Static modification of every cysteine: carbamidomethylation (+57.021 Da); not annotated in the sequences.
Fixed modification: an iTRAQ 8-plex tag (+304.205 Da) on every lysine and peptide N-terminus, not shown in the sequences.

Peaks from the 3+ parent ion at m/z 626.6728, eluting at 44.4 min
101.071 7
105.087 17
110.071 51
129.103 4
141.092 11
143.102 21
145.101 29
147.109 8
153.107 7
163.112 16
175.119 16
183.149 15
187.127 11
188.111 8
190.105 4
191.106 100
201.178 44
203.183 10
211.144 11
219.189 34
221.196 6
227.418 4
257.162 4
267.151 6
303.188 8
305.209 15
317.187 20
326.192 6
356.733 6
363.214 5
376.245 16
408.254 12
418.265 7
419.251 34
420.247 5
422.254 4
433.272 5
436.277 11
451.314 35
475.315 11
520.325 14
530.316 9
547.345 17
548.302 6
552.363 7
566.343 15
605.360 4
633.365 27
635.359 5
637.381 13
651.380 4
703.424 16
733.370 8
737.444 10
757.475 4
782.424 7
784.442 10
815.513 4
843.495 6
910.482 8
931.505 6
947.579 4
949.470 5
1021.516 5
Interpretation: AVLDHQQFDFVVR
Conf.: 99%
Mass error: -7.3 ppm
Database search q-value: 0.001
Neutral mass: 1876.997 Da
Assignments: Q immonium 101.071, H immonium 110.071, y1 175.119, y2-NH3 257.162, b1 376.245, b2 475.315, y4 520.325, y5 635.359, b4 703.424, y6 782.424, y7 910.482, y8-NH3 1021.516

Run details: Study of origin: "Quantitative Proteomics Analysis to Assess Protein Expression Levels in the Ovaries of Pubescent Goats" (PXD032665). Derived from Capra hircus. Sample conditions: strain: Anhui white goat; material: ovary; itraq mix: prepubertal and pubertal ovaries. Cleavage enzyme: trypsin. The experiment used Q Exactive HF as its mass spectrometer.